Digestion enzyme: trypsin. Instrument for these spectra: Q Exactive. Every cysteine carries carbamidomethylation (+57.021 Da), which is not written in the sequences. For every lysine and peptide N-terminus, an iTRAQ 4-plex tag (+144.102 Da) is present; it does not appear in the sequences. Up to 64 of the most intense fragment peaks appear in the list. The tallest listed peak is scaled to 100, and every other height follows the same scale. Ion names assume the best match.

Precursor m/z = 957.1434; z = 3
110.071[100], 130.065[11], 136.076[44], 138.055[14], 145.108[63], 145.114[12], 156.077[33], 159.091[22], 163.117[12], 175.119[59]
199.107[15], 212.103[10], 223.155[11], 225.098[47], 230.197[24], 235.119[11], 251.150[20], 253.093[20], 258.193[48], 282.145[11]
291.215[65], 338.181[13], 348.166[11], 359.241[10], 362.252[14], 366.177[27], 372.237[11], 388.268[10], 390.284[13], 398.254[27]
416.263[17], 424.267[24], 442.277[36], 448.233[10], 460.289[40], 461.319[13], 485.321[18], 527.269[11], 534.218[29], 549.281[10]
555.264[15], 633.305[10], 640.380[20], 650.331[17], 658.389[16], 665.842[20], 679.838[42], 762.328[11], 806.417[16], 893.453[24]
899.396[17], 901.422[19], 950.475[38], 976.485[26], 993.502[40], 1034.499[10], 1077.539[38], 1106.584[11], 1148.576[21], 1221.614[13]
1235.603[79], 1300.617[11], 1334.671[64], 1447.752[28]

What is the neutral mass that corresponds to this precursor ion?
2868.408 Da, i.e. (m/z − 1.00728) × 3.

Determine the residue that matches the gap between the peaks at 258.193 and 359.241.
The residue mass of threonine (T) is 101.048, which matches the gap of 101.048.

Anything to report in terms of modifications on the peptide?
Yes, it has deamidation on N10 and oxidation on M17.

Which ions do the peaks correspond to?
  110.071 imm H
  136.076 imm Y
  145.108 whole tag
  175.119 y1
  230.197 a1
  258.193 b1
  359.241 b2
  366.177 internal LN[Deamidated]H
  442.277 b3-H2O
  448.233 y3
  460.289 b3
  534.218 internal PTYGD
  549.281 y4
  633.305 y5-NH3
  640.380 b5-H2O
  650.331 y5
  658.389 b5
  679.838 b11^2+
  806.417 y7
  893.453 y8
  976.485 y9-CH4SO
  993.502 b8
  1077.539 y10-CH4SO
  1106.584 b9
  1148.576 y11-CH4SO
  1221.614 b10
  1235.603 y12-CH4SO
  1334.671 y13-CH4SO
  1447.752 y14-CH4SO

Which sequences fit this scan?
1. LTTPTYGDLN[Deamidated]HLVSATM[Oxidation]SGVTTCLR	secure

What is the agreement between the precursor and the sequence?
The calculated value is m/z 957.1446, and the resulting error is -1.2 ppm.

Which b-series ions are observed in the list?
b1, b2, b3, b5, b8, b9, b10 and b11.

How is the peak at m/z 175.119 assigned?
The peak at m/z 175.119 is assigned to y1, which represents the last residue (R), charge 1+.